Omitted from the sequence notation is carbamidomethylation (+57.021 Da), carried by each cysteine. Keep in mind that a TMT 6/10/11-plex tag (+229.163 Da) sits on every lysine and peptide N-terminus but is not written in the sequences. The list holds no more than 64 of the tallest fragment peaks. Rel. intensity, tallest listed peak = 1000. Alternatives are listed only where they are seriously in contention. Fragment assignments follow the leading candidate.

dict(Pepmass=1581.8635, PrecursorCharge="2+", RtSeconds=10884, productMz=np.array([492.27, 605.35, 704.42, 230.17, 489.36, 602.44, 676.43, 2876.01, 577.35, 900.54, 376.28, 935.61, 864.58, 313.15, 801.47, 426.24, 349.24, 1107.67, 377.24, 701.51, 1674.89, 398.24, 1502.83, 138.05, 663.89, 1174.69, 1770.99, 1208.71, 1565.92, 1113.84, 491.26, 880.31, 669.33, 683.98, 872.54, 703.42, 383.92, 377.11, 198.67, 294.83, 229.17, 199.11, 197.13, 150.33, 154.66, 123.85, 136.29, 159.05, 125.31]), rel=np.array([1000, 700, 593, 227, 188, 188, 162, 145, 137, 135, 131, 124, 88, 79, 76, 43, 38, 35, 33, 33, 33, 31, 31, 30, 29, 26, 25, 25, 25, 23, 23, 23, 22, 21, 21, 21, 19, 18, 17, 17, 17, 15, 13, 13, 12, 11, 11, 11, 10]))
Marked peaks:
376.28 y1+ +K
489.36 y2+ +L
602.44 y3+ +I
701.51 y4+ +V
864.58 y5+ +Y
935.61 y6+ +A
1107.67 y8+ +GD
1208.71 y9+ +T
1674.89 y13+
377.24 b1+ +F
492.27 b2+ +D
605.35 b3+ +L
704.42 b4+ +V
801.47 b5+ +P
900.54 b6+ +V
349.24 a1+
577.35 a3+
676.43 a4+
872.54 a6+
197.13 internal-VP
199.11 internal-PT
313.15 internal-PTN
426.24 internal-PTNL
230.17 cleaved tag
Rank 1: FDLVPVPTNLYGDFFTGDAYVILK (very strong, 99%)
Calculated mass: 3161.7095 Da
Precursor error: +0.9 ppm
Bonds covered: 15 of 23
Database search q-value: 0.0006
Source protein: Gelsolin (GSN, P06396)
Neutral mass: 3161.712 Da

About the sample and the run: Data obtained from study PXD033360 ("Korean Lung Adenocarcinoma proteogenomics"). The sample originates from Homo sapiens. Conditions of this sample: material: lung tissue; clinical group: never-smoker lung adenocarcinoma without EGFR or ALK alteration; extract: tryptic peptides, high-pH reversed-phase fraction, global proteome; fraction: 18. Protease for the digest: trypsin. The instrument in this experiment was Q Exactive; ions were fragmented by HCD.